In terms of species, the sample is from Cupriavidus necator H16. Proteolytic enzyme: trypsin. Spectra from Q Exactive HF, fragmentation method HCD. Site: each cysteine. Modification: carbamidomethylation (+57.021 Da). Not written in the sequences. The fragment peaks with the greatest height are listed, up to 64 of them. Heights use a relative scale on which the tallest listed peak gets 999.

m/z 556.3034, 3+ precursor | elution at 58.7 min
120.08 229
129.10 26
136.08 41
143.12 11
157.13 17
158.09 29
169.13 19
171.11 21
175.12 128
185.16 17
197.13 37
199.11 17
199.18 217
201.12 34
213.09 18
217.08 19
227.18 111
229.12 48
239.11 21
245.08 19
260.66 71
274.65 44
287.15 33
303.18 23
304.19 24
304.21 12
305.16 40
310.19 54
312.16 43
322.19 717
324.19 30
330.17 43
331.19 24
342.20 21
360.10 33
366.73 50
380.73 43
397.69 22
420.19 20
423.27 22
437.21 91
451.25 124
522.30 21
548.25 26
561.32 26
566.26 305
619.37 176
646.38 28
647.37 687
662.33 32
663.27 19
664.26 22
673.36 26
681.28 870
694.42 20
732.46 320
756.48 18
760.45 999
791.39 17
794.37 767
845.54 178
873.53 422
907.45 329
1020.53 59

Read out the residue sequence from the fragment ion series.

Neutral mass 1665.888 Da (precursor m/z 556.3034, 3+).

y ladder from the C-terminus, baseline water + proton = 19.018:
y1 175.12: +156.10 = R
y2 322.19: +147.07 = F
y3 437.21: +115.02 = D
y4 566.26: +129.05 = E
y5 681.28: +115.02 = D
y6 794.37: +113.09 = L/I
y7 907.45: +113.08 = L/I
y8 1020.53: +113.08 = L/I
The last y ion falls 646.37 short of MH+, which corresponds to a gap, not read here

b series from the N-terminal end, starting value H+ (1.007):
b 451.25: +450.24 = a gap, not read here
b 647.37: +196.12 = possibly P + V (order not shown)
b 760.45: +113.08 = L/I
b 873.53: +113.08 = L/I

The steps fix {450.24}{196.12}LLLDEDFR, where a mass stands for residues that they leave open. Any L could be I.

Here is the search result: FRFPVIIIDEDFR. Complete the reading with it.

450.24: FRF, 450.238 by calculation
196.12: PV, 196.121 by calculation
Whole peptide: calculated 1665.888 Da, measured 1665.888.

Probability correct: 0.99
Matched peaks:
* 120.08 = Imm-F
* 158.09 = y1-NH3
* 169.13 = PV-CO internal
* 175.12 = y1
* 197.13 = PV internal
* 199.18 = II-CO internal
* 201.12 = ID-CO internal
* 217.08 = DE-CO internal
* 227.18 = II internal
* 229.12 = ID internal
* 245.08 = DE internal
* 274.65 = b4²⁺
* 287.15 = b2-NH3
* 305.16 = y2-NH3
* 322.19 = y2
* 324.19 = b5²⁺
* 342.20 = IID internal
* 360.10 = DED internal
* 380.73 = b6²⁺
* 397.69 = y6²⁺
* 420.19 = y3-NH3
* 437.21 = y3
* 451.25 = b3
* 548.25 = y4-H2O
* 566.26 = y4
* 619.37 = a5
* 647.37 = b5
* 663.27 = y5-H2O
* 664.26 = y5-NH3
* 673.36 = b11²⁺
* 681.28 = y5
* 732.46 = a6
* 760.45 = b6
* 794.37 = y6
* 845.54 = a7
* 873.53 = b7
* 907.45 = y7
* 1020.53 = y8